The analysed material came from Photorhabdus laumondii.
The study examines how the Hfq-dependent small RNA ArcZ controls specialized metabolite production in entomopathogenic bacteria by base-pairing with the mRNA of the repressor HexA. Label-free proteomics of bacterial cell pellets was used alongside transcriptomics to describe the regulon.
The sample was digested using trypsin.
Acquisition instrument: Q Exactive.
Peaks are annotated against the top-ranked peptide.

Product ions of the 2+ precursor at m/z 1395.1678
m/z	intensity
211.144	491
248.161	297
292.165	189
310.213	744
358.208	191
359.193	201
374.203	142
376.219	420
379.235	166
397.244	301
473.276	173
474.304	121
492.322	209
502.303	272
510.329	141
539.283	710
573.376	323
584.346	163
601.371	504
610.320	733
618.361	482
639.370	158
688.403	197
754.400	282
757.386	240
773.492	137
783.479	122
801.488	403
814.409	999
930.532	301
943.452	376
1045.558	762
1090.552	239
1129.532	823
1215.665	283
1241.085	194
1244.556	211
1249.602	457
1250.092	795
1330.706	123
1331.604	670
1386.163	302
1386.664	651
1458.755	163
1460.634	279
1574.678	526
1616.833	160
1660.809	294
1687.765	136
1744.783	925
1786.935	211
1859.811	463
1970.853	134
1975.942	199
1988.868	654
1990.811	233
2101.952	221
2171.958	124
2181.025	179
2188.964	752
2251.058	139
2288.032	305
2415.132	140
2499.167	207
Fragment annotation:
  211.144 internal PI
  248.161 y2
  292.165 b2
  310.213 internal PIV
  358.208 y3-18
  359.193 y3-17
  374.203 internal YPI
  376.219 y3
  397.244 internal PIVS
  473.276 internal YPIV
  474.304 a4
  502.303 b4
  510.329 internal PIVSI
  539.283 y4
  573.376 a5
  584.346 b5-17
  601.371 b5
  610.320 y5
  639.370 internal PIVSIE
  688.403 b6
  757.386 y6
  773.492 a7
  783.479 b7-18
  801.488 b7
  814.409 y7
  930.532 b8
  943.452 y8
  1045.558 b9
  1129.532 y9
  1215.665 b11
  1241.085 y22-17^2
  1244.556 y10
  1249.602 y22^2
  1250.092 y22^2 M+1
  1386.163 precursor-18^2
  1386.664 precursor-17^2
  1458.755 b13
  1460.634 y12
  1574.678 y13
  1660.809 b15
  1687.765 y14
  1744.783 y15
  1859.811 y16
  1970.853 y17-18
  1975.942 b17
  1988.868 y17
  2101.952 y18
  2171.958 y19-17
  2188.964 y19
  2251.058 b20
  2288.032 y20
Possible peptides:
1. KYPIVSIEDGLNESDWEGFAYQTK 0.99
Modifications: none
Elemental formula: C127H185N29O42
Calculated mass: 2788.3232 Da
Mass error: -0.8 ppm
Bonds covered: 20 of 23
From protein: Enolase (eno, Q7N835)
Protein's organism: Photorhabdus laumondii
Neutral mass: 2788.321 Da